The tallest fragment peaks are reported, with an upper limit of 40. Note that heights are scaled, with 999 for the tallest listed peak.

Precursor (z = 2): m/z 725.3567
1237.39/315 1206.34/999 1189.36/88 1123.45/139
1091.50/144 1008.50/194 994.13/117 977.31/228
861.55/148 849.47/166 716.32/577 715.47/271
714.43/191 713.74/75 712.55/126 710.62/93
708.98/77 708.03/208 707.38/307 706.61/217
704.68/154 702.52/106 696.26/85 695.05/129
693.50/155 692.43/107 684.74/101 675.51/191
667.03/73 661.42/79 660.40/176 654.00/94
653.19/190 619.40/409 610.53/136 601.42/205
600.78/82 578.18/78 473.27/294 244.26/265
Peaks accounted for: 244.26 = y2, 473.27 = y5, 601.42 = y6, 714.43 = y7, 861.55 = y8, 1008.50 = y9, 1123.45 = y10, 1237.39 = y11, 619.40 = y11²⁺, 849.47 = b7, 977.31 = b8, 1091.50 = b10, 1206.34 = b11, 610.53 = y11-H2O²⁺, 667.03 = y12-H2O²⁺, 716.32 = p-H2O²⁺
Peptide matches:
1. VINDFM[Oxidation]IQGGDPK	99%
Calculated monoisotopic mass: 1448.6970 Da; Error: +1.3 ppm; Bond coverage: 9 of 12; Neutral mass: 1448.699 Da; Order not fixed by the main ion series: V1-I2, P12-K13

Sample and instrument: Species in the dataset: Bathymodiolus thermophilus and Bathymodiolus azoricus. Conditions of this sample: material: gill tissue. The protein sample was treated with trypsin for digestion. The fragment scans are low resolution (about ±0.5 m/z).